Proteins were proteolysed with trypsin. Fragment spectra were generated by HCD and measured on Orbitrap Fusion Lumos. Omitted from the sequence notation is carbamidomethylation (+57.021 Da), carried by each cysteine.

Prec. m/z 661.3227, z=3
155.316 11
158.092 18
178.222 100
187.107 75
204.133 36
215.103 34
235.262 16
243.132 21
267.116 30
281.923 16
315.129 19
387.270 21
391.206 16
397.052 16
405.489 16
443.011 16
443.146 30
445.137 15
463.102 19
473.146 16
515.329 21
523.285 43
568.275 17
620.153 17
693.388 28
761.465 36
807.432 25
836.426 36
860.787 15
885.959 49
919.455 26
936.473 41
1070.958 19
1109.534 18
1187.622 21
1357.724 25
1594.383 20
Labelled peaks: 204.13 = y2, 523.29 = y5, 693.39 = y7, 807.43 = y8, 936.47 = y9, 315.13 = b3, 187.11 = y2-17, 919.46 = y9-17, 158.09 = a2
Putative IDs:
- NAESMSLAEIENGIATFGK (prob. 0.90)
Modifications: none | Molecular formula: C84H136N22O31S | Theoretical neutral mass: 1980.9463 Da | Explained intensity: 31% | Backbone bonds with an ion: 6 of 18 | Order not shown by the fragments: N1-E3, S4-I10, G13-I14, A15-F17, G18-K19